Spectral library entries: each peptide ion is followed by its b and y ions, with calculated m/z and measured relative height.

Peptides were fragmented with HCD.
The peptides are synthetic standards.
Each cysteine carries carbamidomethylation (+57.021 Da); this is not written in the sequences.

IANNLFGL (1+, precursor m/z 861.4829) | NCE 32
185.128	100 <b2>
299.171	190 <b3>
336.192	70 <y3>
413.214	999 <b4>
526.298	509 <b5>
673.367	100 <b6>
730.388	50 <b7>
748.399	30 <y7>

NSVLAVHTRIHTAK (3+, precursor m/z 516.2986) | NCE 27
147.113	20 <y1>
202.082	120 <b2>
218.150	10 <y2>
301.151	110 <b3>
319.198	30 <y3>
414.235	10 <b4>
482.278	60 <y8++>
531.812	90 <y9++>
567.331	380 <y10++>
623.873	999 <y11++>
673.407	579 <y12++>
700.891	10 <b13++>
716.923	150 <y13++>
826.489	10 <y7>
963.548	20 <y8>

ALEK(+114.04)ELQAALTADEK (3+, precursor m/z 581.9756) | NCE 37
147.113	240 <y1>
185.128	509 <b2>
276.155	549 <y2>
314.171	70 <b3>
338.679	10 <y6++>
391.182	400 <y3>
399.721	30 <b6++>
462.219	450 <y4>
463.751	30 <b7++>
556.309	90 <b4>
563.267	999 <y5>
676.351	639 <y6>
685.352	210 <b5>
747.388	509 <y7>
798.436	110 <b6>
818.425	559 <y8>
926.494	50 <b7>
946.484	110 <y9>
997.531	40 <b8>
1059.568	90 <y10>
1068.568	30 <b9>
1188.611	70 <y11>

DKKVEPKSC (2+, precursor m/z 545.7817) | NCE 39
179.048	999 <y1>
244.129	110 <b2>
266.081	250 <y2>
372.224	30 <b3>
394.175	110 <y3>
424.221	120 <y7++>
471.293	50 <b4>
488.268	60 <y8++>
491.228	500 <y4>
600.335	70 <b5>
620.271	40 <y5>
719.339	50 <y6>
847.434	110 <y7>